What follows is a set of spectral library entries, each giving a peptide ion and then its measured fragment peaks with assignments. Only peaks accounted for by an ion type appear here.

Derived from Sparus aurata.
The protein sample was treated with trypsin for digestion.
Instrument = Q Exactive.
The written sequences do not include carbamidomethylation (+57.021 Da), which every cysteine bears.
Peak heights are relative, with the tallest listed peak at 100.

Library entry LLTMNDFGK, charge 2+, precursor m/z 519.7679
74.0603 7 imm(T)
84.0809 15 imm(K-NH3)
86.0966 100 imm(L/I)
87.0554 3 imm(N)
104.0527 5 imm(M)
120.0803 43 imm(F)
129.1016 21 y1-H2O
130.0856 8 y1-NH3
147.1120 15 y1
199.1794 20 a2
204.1330 3 y2
227.1739 6 b2
351.2003 5 y3
580.2689 4 y5
711.3088 3 y6
812.3550 11 y7
Confidence: 99%

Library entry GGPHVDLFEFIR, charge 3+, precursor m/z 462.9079
102.0547 10 imm(E)
110.0709 7 imm(H)
120.0802 100 imm(F)
158.0913 3 y1-NH3
175.1178 21 y1
207.1226 2 int(PH-CO)
218.1380 2 y3++
233.1632 5 int(LF-CO)
235.1167 3 int(PH)
249.1216 4 int(FE-CO)
261.1580 1 int(LF)
271.1745 4 y2-NH3
277.1166 5 int(FE)
288.2009 7 y2
321.1649 3 a4
349.1594 3 b4
418.2421 2 y3-NH3
420.2326 2 a5
435.2684 25 y3
448.2275 4 b5
449.2081 2 int(PHVD)
545.2418 2 b6-H2O
546.2993 9 y4-H2O
563.2535 13 b6
564.3099 34 y4
648.3440 9 a7
676.3359 16 b7
711.3774 6 y5
795.4065 2 a8
823.4032 3 b8
Confidence: 90%

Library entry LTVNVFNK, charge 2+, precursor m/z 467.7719
72.0811 26 imm(V)
74.0604 9 imm(T)
84.0809 12 imm(K-NH3)
86.0966 100 imm(L/I)
87.0554 3 imm(N)
120.0803 13 imm(F)
129.1017 18 y1-H2O
130.0857 7 y1-NH3
147.1120 12 y1
173.1275 6 int(TV-CO)
186.1228 2 int(VN-CO)
187.1431 55 a2
197.1274 5 b2-H2O
201.1223 4 int(TV)
214.1174 4 int(VN)
215.1379 13 b2
261.1541 4 y2
313.1850 2 int(VNV)
408.2214 4 y3
507.2893 1 y4
621.3353 3 y5
720.4018 2 y6
821.4466 2 y7
Confidence: 99%

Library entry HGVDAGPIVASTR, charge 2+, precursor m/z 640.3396
110.0710 100 imm(H)
175.1179 27 y1
195.0866 30 b2
258.1439 7 int(VAS)
276.1428 8 b3-H2O
294.1545 10 b3
409.1813 10 b4
434.2350 6 y4
743.4358 7 y7
800.4552 10 y8
871.4932 15 y9
986.5246 18 y10
1085.5894 7 y11
1142.6174 19 y12
Confidence: 99%

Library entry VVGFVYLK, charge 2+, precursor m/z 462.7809
72.0812 89 imm(V)
84.0810 15 imm(K-NH3)
86.0967 100 imm(L/I)
120.0805 20 imm(F)
129.1018 27 y1-H2O
130.0858 8 y1-NH3
136.0751 8 imm(Y)
147.1122 13 y1
157.0966 3 int(VG)
171.1484 37 a2
199.1432 7 b2
205.0963 4 int(GF)
260.1958 5 y2
304.1640 11 int(VGF)
423.2583 5 y3
467.2271 4 int(GFVY)
726.4146 11 y6
825.4843 3 y7
Confidence: 99%